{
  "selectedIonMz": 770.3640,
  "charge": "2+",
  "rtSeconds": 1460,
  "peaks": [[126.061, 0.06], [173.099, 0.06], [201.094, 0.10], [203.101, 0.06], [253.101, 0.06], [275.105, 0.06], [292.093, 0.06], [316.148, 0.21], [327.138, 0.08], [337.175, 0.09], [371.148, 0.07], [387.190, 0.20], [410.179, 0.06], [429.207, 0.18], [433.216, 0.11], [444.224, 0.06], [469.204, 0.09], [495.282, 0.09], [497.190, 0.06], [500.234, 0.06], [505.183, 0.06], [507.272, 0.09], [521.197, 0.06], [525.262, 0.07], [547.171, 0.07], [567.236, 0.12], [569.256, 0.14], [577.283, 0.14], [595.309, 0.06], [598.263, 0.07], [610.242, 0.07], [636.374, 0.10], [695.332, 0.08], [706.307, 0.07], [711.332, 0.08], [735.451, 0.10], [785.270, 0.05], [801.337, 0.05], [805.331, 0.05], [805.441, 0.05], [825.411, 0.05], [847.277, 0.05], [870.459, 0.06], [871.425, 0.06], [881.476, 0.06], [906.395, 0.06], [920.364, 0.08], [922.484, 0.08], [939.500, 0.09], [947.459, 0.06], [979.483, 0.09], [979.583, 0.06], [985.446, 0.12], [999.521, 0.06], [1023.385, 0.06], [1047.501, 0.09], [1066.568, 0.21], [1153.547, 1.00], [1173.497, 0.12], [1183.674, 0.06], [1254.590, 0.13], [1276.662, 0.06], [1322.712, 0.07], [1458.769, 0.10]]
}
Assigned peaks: 316.148 = y3, 387.190 = b4, 1153.547 = b11, 1254.590 = y12
Candidate: GDLTTNPDPQNAAEP
ID confidence: favoured
Alternative assignments: VVDDEVSGPSAPGVDP [outside chance]

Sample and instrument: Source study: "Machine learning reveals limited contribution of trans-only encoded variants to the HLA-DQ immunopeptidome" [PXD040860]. The specimen is from Homo sapiens. Sample details: run type: fraction series; strain: IHW09075; material: HLA-homozygous B lymphoblastoid cells; medium: RPMI with 15% fetal bovine serum and sodium pyruvate; extract: HLA-DQ-bound peptides (SPVL3 antibody affinity eluate); fraction: RP-HPLC fraction 20. Prep note: protease digestion skipped. Note that the instrument was TripleTOF 5600.